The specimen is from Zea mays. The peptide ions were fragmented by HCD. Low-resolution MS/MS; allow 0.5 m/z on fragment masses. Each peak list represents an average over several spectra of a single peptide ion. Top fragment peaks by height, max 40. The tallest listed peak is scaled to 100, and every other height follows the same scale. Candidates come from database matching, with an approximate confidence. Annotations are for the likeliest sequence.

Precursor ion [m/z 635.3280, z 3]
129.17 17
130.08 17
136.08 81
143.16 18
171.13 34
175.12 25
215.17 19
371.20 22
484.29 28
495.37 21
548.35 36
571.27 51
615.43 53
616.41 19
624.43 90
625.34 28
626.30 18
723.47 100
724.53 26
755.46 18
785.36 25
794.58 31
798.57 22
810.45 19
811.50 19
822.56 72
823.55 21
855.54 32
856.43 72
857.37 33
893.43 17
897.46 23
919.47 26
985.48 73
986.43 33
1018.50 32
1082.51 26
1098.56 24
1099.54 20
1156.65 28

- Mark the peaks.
  175.12: y1 +R, 548.35: y4 +PEM(ox), 919.47: y8, 1082.51: y9 +Y, 495.37: b5, 624.43: b6 +E, 723.47: b7 +V, 822.56: b8 +V, 985.48: b9 +Y, 1156.65: b11 +GN, 484.29: b9-H2O++, 856.43: b16-H2O++, 129.17: a1, 136.08: immonium Y, 625.34: b6 iso1, 724.53: b7 iso1, 823.55: b8 iso1, 986.43: b9 iso1

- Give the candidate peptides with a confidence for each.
  RAAPVEVVYGNISPEM(ox)R
Estimated probability: 0.99

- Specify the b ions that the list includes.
  b5, b6, b7, b8, b9 and b11.

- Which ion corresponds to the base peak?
  m/z 723.47 = b7; the first 7 residues (RAAPVEV), charge 1+.

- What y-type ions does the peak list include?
  y1, y4, y8 and y9.